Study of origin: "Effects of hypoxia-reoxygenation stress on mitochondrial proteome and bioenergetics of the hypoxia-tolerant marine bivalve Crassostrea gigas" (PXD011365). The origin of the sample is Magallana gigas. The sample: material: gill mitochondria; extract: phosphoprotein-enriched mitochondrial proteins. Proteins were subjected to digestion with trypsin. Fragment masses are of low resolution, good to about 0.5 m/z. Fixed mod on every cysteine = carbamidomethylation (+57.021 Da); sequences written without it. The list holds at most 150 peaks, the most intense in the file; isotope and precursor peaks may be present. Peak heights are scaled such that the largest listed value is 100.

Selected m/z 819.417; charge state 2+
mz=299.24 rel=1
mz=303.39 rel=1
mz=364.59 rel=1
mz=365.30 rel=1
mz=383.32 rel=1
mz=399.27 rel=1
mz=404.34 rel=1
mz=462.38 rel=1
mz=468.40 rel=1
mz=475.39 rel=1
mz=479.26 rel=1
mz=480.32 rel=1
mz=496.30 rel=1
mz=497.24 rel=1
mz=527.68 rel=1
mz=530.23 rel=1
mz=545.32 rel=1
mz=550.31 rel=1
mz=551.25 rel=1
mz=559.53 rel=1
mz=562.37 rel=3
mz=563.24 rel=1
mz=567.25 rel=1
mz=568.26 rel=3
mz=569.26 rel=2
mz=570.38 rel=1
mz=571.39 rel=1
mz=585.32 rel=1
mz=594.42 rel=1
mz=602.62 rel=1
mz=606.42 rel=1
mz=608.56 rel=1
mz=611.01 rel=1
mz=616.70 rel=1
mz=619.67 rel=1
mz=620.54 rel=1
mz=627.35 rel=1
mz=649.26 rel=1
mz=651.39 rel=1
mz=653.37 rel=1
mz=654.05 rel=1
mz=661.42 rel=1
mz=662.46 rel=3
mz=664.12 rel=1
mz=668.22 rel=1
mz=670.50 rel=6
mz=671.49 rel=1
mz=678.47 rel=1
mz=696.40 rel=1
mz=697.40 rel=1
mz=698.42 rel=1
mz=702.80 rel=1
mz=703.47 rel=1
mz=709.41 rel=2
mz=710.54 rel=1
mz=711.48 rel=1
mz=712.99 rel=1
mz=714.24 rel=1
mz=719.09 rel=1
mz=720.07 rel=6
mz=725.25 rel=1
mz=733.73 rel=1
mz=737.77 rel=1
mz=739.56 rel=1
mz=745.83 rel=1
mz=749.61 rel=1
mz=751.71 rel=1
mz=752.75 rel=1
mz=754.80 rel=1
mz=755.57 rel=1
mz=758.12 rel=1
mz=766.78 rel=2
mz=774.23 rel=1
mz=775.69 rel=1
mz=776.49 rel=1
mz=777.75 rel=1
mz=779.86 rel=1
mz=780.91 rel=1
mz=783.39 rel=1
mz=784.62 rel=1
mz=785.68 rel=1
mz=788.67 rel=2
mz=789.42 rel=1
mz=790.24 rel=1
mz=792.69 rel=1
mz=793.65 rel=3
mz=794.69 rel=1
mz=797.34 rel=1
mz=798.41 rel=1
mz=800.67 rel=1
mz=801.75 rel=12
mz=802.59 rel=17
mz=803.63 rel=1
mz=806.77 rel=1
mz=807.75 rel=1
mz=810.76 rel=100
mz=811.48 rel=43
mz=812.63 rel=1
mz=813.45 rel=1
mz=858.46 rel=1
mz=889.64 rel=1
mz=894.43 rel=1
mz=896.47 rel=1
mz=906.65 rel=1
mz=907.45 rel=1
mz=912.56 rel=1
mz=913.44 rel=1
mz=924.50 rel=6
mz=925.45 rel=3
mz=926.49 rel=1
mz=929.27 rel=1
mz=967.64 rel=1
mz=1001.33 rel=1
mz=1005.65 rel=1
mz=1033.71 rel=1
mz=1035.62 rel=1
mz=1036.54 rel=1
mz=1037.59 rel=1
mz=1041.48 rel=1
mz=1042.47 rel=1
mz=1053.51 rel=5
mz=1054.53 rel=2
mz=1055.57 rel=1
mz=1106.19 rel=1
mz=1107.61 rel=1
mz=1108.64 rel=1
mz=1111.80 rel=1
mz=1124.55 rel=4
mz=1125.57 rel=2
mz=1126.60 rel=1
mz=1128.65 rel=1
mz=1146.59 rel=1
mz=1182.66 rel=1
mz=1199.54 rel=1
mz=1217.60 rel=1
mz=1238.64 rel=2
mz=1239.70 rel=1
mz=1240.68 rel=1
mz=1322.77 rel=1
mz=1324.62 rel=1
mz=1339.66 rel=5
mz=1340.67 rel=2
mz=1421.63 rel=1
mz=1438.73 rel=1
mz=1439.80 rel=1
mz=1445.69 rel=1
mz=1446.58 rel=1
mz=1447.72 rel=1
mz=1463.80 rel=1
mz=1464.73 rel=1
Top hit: QAVTNAENTFSATKR [firm]
Molecular formula: C68H112N22O25 | Bond coverage: 8 of 14 | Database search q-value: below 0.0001 | Observed mass: 1636.819 Da
Ions assigned: 562.37 = y5, 563.24 = y5 iso1, 568.26 = b6-17, 569.26 = b6-17 iso1, 670.50 = y12^2+, 709.41 = y6, 710.54 = y6 iso1, 720.07 = y13^2+, 810.76 = p-18^2+, 924.50 = y8, 925.45 = y8 iso1, 1053.51 = y9, 1054.53 = y9 iso1, 1124.55 = y10, 1125.57 = y10 iso1, 1238.64 = y11, 1239.70 = y11 iso1, 1339.66 = y12, 1340.67 = y12 iso1